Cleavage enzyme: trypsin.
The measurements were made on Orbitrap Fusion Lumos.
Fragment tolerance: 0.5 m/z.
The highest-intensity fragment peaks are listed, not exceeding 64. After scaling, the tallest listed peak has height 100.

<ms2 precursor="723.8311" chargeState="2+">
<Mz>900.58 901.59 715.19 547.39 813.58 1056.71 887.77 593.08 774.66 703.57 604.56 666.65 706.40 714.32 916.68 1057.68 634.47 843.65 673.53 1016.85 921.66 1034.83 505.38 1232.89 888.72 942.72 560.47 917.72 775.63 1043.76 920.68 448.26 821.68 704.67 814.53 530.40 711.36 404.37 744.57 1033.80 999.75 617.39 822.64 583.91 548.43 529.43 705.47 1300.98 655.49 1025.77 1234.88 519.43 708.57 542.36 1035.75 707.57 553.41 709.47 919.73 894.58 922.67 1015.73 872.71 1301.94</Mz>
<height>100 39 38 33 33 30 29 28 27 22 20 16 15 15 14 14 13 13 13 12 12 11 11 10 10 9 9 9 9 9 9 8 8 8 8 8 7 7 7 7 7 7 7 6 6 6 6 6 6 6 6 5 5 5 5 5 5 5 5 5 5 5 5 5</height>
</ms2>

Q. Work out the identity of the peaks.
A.
- 553.41: y5
- 813.58: y7 +PY
- 900.58: y8 +S
- 999.75: y9 +V
- 1056.71: y10 +G
- 593.08: y11(2+) +Q
- 666.65: y12(2+) +F
- 448.26: b4
- 547.39: b5 +V
- 634.47: b6 +S
- 894.58: b8 +PY
- 529.43: b5-H2O
- 530.40: b5-NH3
- 617.39: b6-NH3
- 519.43: a5
- 715.19: parent-H2O(2+)
- 548.43: b5 isotope
- 814.53: y7 isotope
- 901.59: y8 isotope
- 1057.68: y10 isotope

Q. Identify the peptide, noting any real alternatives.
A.
- DFQGVSPYSFDGK, probability 99%

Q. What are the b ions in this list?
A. b4, b5, b6 and b8.

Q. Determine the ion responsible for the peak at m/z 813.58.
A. mz=813.58; ion=y7; description=the last 7 residues (PYSFDGK), charge 1+

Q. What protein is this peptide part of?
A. Large ribosomal subunit protein uL5c (SELMODRAFT_442578, D8RU54), residues 98 to 110; it is shared, with other genes numbering 1.

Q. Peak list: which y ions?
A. y5, y7, y8, y9, y10, y11 and y12.